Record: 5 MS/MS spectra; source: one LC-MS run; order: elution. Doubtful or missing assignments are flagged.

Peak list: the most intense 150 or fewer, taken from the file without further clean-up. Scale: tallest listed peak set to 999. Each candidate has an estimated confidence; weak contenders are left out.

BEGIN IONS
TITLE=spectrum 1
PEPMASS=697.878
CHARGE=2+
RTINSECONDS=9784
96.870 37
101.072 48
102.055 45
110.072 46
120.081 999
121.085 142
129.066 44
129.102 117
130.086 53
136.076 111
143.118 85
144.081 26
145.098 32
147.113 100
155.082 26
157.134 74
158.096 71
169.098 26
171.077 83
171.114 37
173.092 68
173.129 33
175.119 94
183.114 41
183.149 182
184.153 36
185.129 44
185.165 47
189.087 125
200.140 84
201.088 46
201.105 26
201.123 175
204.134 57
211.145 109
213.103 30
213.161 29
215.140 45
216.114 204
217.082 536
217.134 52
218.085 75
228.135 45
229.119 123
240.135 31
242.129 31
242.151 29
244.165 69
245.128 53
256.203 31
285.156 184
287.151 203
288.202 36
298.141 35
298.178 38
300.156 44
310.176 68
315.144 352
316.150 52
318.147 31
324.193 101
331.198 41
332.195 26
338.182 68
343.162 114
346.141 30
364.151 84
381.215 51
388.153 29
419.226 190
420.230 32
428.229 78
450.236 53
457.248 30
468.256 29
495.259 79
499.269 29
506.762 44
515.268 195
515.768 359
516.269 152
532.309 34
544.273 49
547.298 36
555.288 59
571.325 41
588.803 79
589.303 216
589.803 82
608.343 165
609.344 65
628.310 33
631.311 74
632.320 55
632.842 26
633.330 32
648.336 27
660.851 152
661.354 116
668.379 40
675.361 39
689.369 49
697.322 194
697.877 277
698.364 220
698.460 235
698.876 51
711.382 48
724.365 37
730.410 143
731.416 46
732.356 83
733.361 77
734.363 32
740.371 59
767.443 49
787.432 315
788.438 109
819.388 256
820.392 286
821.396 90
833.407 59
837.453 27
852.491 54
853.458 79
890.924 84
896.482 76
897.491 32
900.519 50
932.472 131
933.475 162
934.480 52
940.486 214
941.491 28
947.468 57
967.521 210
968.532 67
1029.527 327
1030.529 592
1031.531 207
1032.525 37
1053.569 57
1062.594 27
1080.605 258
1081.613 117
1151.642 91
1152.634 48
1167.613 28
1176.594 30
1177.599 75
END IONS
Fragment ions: y1+ +K 147.113; y2+ +P 244.165; y3+ +S 331.198; y4+ +H 468.256; y5+ +S 555.288; y6+ +L 668.379; y7+ +V 767.443; y8+ +E 896.482; y9+ +A 967.521; y10+ +I 1080.605; y11+ +A 1151.642; b2+ +(cam)-WA 315.144; b3+ +I 428.229; b4+ +A 499.269; b5+ +E 628.310; y1-H2O+ 129.102; y1-NH3+ 130.086; y10-H2O+ 1062.594; a1+ 216.114; a2+ 287.151; precursor-NH3++ 689.369; precursor++ 697.877; imm. E 102.055; imm. H 110.072; b2+ 13C 316.150; y8+ 13C 897.491; y9+ 13C 968.532; y10+ 13C 1081.613
Candidates: {"(cam)-WAIAEVLSHSPK": 0.90}
Precursor neutral mass: 1393.741 Da

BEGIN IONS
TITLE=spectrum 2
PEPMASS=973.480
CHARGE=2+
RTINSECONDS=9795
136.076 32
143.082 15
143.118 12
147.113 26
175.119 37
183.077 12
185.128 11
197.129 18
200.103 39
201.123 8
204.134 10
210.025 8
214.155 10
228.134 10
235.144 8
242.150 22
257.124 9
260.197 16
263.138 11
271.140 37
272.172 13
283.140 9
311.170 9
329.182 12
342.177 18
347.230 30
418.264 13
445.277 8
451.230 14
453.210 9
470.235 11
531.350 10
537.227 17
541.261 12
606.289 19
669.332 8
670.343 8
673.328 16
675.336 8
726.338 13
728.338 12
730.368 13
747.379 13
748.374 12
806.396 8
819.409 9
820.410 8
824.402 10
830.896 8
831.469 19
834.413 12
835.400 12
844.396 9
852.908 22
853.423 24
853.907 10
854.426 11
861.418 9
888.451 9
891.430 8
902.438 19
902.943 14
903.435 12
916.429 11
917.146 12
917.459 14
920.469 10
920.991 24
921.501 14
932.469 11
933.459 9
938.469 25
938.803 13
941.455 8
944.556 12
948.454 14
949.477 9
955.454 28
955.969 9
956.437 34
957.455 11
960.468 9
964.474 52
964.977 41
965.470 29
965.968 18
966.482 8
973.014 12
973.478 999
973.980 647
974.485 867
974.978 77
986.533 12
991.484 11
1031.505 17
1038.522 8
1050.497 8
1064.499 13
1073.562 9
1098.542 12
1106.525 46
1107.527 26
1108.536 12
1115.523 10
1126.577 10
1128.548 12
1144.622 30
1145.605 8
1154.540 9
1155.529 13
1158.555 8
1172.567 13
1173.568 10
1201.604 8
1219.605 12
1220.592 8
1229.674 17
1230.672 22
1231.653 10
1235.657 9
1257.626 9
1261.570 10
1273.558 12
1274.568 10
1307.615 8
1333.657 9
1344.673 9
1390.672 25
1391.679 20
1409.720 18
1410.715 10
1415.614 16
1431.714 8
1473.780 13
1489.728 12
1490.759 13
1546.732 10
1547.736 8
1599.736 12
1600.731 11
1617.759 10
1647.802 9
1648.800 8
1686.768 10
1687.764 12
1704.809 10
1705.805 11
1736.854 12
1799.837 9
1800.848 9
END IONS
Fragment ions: nothing assigned
Candidates: none found
Precursor neutral mass: 1944.945 Da

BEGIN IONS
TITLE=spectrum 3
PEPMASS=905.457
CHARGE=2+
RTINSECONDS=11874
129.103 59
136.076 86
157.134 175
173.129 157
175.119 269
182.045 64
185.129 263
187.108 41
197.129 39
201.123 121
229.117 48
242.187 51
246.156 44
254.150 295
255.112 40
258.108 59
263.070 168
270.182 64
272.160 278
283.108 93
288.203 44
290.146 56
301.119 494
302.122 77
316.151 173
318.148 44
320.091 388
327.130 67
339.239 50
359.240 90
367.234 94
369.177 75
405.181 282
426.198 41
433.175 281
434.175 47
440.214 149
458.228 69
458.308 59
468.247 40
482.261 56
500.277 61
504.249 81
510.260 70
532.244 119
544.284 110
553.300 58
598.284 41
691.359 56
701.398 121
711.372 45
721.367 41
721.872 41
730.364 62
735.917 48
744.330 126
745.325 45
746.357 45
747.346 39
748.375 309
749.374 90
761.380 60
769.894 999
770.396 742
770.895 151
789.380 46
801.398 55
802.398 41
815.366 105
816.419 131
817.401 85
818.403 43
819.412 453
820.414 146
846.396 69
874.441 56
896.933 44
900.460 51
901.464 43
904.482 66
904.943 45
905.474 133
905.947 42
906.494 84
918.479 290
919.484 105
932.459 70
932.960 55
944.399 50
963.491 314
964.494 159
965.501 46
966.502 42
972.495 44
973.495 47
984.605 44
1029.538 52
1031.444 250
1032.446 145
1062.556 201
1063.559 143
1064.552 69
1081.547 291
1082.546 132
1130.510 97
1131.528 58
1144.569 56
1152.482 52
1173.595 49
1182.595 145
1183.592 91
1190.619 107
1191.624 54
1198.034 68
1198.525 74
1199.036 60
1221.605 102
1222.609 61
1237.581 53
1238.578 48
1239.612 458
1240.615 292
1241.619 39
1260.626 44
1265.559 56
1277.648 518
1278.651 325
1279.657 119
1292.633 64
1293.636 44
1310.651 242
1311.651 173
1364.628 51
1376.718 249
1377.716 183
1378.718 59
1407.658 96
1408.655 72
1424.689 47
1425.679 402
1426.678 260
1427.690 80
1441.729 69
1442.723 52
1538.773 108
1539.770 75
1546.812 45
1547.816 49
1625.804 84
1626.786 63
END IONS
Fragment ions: y1+ +R 175.119; y2+ +A 246.156; y3+ +L 359.240; y4+ +V 458.308; y6+ +QD 701.398; y7+ +D 816.419; y8+ +F 963.491; y9+ +V 1062.556; y10+ +Q 1190.619; y11+ +S 1277.648; y12+ +V 1376.718; y14+ +GL 1546.812; b2+ +DM(ox) 263.070; b3+ +G 320.091; b4+ +L 433.175; b5+ +V 532.244; b8+ +SQV 846.396; y10-NH3+ 1173.595; y11-NH3+ 1260.626; b4-CH4SO+ 369.177; b5-CH4SO+ 468.247; a4+ 405.181; a5+ 504.249; a8+ 818.403; precursor++ 904.943; GLV internal 270.182; M(ox)GL internal 318.148; b4+ 13C 434.175; a8+ 13C 819.412; a8+ 13C2 820.414; y8+ 13C 964.494; y8+ 13C2 965.501; y8+ 13C3 966.502; y9+ 13C 1063.559; y10+ 13C 1191.624; y11+ 13C 1278.651; y11+ 13C2 1279.657; y12+ 13C 1377.716; y12+ 13C2 1378.718; y14+ 13C 1547.816
Candidates: {"DM(ox)GLVSQVFDQDVLAR picked at isotope +1": 0.90}
Precursor neutral mass: 1808.899 Da (M+1 peak)

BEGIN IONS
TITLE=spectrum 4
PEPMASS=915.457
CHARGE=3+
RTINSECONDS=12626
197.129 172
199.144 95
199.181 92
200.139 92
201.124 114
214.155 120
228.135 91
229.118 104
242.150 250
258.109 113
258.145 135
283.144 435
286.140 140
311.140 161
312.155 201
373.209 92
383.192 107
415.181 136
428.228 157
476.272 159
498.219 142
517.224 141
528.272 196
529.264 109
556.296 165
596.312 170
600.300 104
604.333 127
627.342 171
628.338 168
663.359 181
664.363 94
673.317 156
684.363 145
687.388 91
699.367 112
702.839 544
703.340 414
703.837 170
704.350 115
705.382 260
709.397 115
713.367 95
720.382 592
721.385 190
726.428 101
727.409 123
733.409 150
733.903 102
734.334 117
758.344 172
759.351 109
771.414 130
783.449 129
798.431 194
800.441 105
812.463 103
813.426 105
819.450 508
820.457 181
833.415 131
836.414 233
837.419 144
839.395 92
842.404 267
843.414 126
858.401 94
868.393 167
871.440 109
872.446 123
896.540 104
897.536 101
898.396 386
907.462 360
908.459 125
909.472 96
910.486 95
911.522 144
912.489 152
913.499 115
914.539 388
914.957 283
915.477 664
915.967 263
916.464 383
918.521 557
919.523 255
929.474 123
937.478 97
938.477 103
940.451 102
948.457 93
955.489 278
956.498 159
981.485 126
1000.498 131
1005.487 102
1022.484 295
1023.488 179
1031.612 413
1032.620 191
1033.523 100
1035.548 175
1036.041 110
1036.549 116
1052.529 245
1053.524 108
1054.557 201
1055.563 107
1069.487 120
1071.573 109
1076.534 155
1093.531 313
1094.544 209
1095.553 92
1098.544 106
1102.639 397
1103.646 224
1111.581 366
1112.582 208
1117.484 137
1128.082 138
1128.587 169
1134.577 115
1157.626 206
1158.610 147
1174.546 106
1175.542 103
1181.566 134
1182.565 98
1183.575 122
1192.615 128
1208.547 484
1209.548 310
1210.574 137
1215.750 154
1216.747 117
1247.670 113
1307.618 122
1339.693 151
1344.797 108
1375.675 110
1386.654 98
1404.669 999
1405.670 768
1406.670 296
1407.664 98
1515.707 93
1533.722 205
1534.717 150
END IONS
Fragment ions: y4+ 476.272; y5+ +Q 604.333; y6+ +T 705.382; y7+ +M 836.414; y8+ +A 907.462; y9+ +D 1022.484; y10+ +A 1093.531; y11+ +D 1208.547; y12+ +V 1307.618; y13+ +P 1404.669; y13++ 702.839; y14+ +E 1533.722; b2+ +QL 242.150; b3+ +W 428.228; b6+ +PST 713.367; b7+ +E 842.404; b8+ +I 955.489; b9+ +V 1054.557; b10+ +G 1111.581; b12+ +VE 1339.693; y2-H2O+ 258.145; y13-H2O+ 1386.654; y14-H2O+ 1515.707; b8-H2O+ 937.478; a2+ 214.155; ADA internal 258.109; PST internal 286.140; PVD internal 312.155; GVEP internal 383.192; PSTE internal 415.181; PVDAD internal 498.219; PSTEI internal 528.272; y13++ 13C 703.340; y13++ 13C2 703.837; y7+ 13C 837.419; b7+ 13C 843.414; y8+ 13C 908.459; b8-H2O+ 13C 938.477; b8+ 13C 956.498; y9+ 13C 1023.488; b9+ 13C 1055.563; y10+ 13C 1094.544; y10+ 13C2 1095.553; b10+ 13C 1112.582; y11+ 13C 1209.548; y13+ 13C 1405.670; y13+ 13C2 1406.670; y13+ 13C3 1407.664; y14+ 13C 1534.717
Candidates: {"QLWPSTEIVGVEPVDADAMTQSLEK picked at isotope +1": 0.98}
Precursor neutral mass: 2743.349 Da (M+1 peak)

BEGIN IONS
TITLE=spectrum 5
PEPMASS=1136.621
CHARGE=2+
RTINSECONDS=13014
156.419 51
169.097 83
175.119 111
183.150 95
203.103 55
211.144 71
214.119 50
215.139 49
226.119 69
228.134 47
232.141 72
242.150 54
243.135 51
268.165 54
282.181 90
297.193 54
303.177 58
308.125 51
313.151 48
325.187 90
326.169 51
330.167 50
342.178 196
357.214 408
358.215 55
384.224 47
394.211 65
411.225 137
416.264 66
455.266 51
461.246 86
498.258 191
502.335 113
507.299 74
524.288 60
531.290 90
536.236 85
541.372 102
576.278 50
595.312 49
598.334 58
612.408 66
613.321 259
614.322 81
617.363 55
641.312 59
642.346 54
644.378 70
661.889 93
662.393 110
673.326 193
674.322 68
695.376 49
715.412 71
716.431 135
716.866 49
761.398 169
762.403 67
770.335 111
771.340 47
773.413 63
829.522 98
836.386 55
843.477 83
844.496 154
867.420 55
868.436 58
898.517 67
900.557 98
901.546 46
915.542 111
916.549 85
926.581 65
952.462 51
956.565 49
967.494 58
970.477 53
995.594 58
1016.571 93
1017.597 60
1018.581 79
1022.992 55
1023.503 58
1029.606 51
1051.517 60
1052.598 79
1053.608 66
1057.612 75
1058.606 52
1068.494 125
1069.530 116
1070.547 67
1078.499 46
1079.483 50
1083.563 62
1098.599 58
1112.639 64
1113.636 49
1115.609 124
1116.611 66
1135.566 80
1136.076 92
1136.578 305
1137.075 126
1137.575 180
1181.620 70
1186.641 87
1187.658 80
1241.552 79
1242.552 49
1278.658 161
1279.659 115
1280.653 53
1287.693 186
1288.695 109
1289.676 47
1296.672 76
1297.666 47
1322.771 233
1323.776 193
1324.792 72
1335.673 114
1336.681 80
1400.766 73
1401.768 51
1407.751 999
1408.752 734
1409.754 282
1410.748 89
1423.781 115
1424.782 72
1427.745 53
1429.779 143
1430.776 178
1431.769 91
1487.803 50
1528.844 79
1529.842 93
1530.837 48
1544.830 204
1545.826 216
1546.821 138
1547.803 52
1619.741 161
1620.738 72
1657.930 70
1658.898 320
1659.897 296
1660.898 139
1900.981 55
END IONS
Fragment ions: y2+ +SP 203.103; y6+ 613.321; b5+ 598.334; b6+ +Y 761.398; b10+ 1115.609; b11+ +Y 1278.658; b12+ +G 1335.673; b13++ +P 716.866; b14+ +L 1545.826; b14++ 773.413; b15+ +L 1658.898; y5-H2O+ 498.258; y6-H2O+ 595.312; y20-H2O++ 1070.547; y6+ 13C 614.322; b6+ 13C 762.403; b10+ 13C 1116.611; b11+ 13C 1279.659; b11+ 13C2 1280.653; b12+ 13C 1336.681; b14+ 13C 1546.821; b15+ 13C 1659.897; b15+ 13C2 1660.898
Candidates: {"ILAHYYPGTVYGPLLPALESP picked at isotope +1": 0.85}
Precursor neutral mass: 2271.227 Da (M+1 peak)

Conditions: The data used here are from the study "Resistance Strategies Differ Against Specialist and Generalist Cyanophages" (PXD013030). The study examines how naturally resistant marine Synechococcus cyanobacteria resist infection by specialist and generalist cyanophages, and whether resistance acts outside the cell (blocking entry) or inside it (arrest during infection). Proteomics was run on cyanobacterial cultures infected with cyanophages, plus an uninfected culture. Recorded for this sample: organism: Synechococcus; treatment: cyanophage infection. Proteolytic enzyme: trypsin. The instrument was Q Exactive, and the fragmentation method was HCD.